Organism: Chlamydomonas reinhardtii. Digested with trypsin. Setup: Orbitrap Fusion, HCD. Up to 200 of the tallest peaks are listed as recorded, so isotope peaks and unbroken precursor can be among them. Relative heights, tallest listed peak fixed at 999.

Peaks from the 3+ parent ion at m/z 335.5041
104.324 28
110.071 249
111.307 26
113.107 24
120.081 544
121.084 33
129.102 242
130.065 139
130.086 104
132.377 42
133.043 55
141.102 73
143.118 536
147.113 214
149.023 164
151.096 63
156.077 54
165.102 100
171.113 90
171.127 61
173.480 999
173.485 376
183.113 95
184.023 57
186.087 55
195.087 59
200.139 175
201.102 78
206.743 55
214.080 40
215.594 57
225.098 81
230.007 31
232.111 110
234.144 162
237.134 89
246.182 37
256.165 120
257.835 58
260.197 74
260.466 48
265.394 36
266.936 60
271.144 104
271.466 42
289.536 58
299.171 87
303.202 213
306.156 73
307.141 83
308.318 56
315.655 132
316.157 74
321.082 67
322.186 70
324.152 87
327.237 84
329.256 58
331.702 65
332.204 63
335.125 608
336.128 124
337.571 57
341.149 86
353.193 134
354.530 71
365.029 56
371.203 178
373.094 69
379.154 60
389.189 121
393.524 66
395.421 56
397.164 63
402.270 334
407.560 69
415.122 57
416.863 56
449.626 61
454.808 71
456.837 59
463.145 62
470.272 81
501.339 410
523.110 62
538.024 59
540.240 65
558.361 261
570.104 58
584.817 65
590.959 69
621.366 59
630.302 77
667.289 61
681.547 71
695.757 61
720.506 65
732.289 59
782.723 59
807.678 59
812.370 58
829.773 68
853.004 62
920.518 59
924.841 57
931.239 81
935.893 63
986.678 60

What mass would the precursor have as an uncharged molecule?
Using (m/z − 1.00728) × 3, the mass is 1003.490 Da.

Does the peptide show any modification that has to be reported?
Yep: carbamidomethylation on C4.

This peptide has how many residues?
Peptide length = 8 residues.

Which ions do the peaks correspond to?
110.071  immonium H
120.081  immonium F
121.084  immonium F M+1
129.102  y1-H2O
130.086  y1-NH3
133.043  immonium C(cam)
147.113  y1
200.139  a2
234.144  y2
307.141  y5-NH3²⁺
315.655  y5²⁺
316.157  y5²⁺ M+1
353.193  y3-H2O
371.203  y3
389.189  y6²⁺
397.164  int C(cam)VH
470.272  y4
630.302  y5

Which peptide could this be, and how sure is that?
NLFC(cam)VHSK
Certainty: 99%
Alternatives: n/a